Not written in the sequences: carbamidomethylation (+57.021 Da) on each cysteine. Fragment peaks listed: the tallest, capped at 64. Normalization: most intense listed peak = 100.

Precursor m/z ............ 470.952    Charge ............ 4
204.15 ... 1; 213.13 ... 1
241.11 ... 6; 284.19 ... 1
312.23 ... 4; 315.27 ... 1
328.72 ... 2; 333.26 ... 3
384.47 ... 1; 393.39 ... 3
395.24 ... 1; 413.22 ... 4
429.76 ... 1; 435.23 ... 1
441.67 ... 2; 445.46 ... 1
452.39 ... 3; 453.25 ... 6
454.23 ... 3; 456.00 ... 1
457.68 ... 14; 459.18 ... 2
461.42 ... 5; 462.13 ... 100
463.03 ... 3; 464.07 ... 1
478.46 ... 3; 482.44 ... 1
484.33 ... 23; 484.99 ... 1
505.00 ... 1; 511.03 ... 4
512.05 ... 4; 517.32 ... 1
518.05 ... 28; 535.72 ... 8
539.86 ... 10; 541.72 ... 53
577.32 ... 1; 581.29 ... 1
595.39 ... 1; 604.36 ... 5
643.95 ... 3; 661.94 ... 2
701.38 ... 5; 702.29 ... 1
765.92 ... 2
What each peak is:
y3 +EGK: 333.26
y4 +E: 462.13
y9(2+): 539.86
y10(2+) +E: 604.36
y11(2+) +D: 661.94
y12(3+) +K: 484.33
y13(3+) +T: 518.05
y14(3+) +A: 541.72
b2-18: 241.11
b4-18: 413.22
y4 iso1: 463.03
Shortlist:
#1 EEATKDEDKEEDEEGK (confident, 99%)
PTMs: none
Calculated monoisotopic mass: 1879.7807 Da
Explained intensity: 71%
Order taken from the database: D8-D12, E14-K16

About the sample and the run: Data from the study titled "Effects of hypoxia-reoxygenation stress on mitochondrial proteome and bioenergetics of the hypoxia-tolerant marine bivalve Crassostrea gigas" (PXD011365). The sample was obtained from Magallana gigas. Experimental condition: material: gill mitochondria; extract: phosphoprotein-enriched mitochondrial proteins. Digestion of the proteins employed trypsin. The fragment scans are low resolution (about ±0.5 m/z).